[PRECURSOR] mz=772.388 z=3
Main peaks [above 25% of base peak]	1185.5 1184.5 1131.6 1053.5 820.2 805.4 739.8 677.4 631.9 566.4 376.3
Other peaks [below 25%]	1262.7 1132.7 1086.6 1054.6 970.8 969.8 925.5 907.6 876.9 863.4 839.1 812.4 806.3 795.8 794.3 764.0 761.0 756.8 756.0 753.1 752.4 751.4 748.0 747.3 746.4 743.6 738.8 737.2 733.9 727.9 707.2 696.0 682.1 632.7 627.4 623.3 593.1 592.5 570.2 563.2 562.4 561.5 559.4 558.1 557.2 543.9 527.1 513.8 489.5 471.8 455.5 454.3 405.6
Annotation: {"y1": 376.3, "y2": 562.4, "y3": 677.4, "y4": 805.4, "y7": 1131.6, "y7²⁺": 566.4, "y8": 1262.7, "y8²⁺": 631.9, "y9²⁺": 696.0, "y11²⁺": 795.8, "b5": 812.4, "b6": 925.5, "b7": 1053.5, "b8": 1184.5, "b8²⁺": 593.1, "b11²⁺": 756.0, "b12²⁺": 820.2, "b14²⁺": 970.8, "b4-H3PO4": 627.4, "b5-H2O": 794.3, "b8-H3PO4": 1086.6, "b8-H3PO4²⁺": 543.9, "b9-H3PO4²⁺": 592.5, "parent-H3PO4³⁺": 739.8, "y2 isotope": 563.2, "y4 isotope": 806.3, "b7 isotope": 1054.6, "y7 isotope": 1132.7, "b8 isotope": 1185.5}
Rank 1: [TMT6plex]-SQS[Phospho]LSLQMPTQQDWK[TMT6plex]
Confidence in the match: moderate
Competing matches: [TMT6plex]-S[Phospho]QSLSLQMPTQQDWK[TMT6plex] (very weak)
Protein match: AMP deaminase 3 (Ampd3, O08739)

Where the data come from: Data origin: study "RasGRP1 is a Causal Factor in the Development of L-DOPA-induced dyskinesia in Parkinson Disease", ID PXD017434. Sampled organism(s): Mus musculus. Sample conditions: material: striatum; treatment: L-DOPA; extract: phosphopeptide enrichment (Fe-NTA). The protease here was trypsin. Instrument used: Orbitrap Fusion. Fragmentation used: CID. Fragment m/z values are accurate only to about 0.5.